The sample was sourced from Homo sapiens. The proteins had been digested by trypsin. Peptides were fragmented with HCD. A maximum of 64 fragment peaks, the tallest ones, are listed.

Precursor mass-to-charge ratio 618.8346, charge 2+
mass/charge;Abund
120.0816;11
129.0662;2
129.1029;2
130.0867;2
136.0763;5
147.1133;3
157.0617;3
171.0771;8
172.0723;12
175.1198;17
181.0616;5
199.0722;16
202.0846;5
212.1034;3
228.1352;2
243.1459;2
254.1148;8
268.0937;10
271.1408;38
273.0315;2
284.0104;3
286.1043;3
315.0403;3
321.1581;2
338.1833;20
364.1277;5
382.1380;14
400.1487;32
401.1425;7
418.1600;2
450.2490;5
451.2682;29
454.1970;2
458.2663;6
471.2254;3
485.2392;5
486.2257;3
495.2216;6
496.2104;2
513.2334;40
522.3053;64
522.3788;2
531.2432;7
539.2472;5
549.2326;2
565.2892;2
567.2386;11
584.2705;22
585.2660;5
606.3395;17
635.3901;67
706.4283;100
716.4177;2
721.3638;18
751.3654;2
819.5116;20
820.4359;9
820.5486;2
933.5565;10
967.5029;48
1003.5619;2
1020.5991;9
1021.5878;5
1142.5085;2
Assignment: [Acetyl]-SSSNLALALYR, 99%
Error: +2.9 ppm; Share of listed intensity explained: 59%; Observed mass: 1235.655 Da; Order not shown by the fragments: S1-S3
Peak annotations: 136.0763 Y immonium, 175.1198 y1, 199.0722 b2-H2O, 202.0846 int. SN, 228.1352 int. NL, 286.1043 b3-H2O, 321.1581 y2-NH3, 338.1833 y2, 400.1487 b4-H2O, 418.1600 b4, 451.2682 y3, 513.2334 b5-H2O, 522.3053 y4, 531.2432 b5, 584.2705 b6-H2O, 635.3901 y5, 706.4283 y6, 819.5116 y7, 933.5565 y8, 1003.5619 y9-NH3